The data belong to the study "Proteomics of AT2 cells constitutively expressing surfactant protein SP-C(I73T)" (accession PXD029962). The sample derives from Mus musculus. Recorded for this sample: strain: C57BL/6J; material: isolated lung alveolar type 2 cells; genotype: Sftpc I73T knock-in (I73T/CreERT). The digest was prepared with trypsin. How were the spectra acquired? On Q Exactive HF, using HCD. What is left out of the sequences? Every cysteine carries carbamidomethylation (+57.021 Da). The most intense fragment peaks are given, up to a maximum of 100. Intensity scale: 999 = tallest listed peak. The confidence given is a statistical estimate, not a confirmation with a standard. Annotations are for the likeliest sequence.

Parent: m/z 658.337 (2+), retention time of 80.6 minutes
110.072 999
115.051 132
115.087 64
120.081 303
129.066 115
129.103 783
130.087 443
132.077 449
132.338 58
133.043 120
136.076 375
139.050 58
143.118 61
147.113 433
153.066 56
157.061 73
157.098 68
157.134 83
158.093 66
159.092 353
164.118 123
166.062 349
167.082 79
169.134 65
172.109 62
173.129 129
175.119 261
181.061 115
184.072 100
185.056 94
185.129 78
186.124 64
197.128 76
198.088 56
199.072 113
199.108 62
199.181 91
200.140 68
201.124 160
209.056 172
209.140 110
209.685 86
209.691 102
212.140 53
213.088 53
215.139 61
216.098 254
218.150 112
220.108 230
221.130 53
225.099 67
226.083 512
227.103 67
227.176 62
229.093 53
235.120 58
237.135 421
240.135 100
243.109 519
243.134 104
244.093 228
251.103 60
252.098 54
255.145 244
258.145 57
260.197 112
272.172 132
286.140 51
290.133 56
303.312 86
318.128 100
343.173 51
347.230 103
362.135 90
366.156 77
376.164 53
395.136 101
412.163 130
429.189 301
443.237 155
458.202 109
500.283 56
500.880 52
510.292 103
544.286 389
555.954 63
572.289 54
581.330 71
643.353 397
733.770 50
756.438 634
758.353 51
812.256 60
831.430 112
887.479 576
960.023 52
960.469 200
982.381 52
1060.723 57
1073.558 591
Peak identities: y1 (175.119); y2 (272.172); y4 (443.237); y5 (544.286); y6 (643.353); y7 (756.438); y8 (887.479); y9 (1073.558); b2 (243.109); b3 (429.189); y1-NH3 (158.093); y2-NH3 (255.145); b2-H2O (225.099); b2-NH3 (226.083); b3-NH3 (412.163); int. VTG-H2O (240.135); int. VTG (258.145); imm. W (159.092)
Putative IDs:
  NQWMLVTGNPR, probability 99%
Molecular formula: C57H90N18O16S; Intensity explained: 33%; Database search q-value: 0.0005; Neutral mass: 1314.659 Da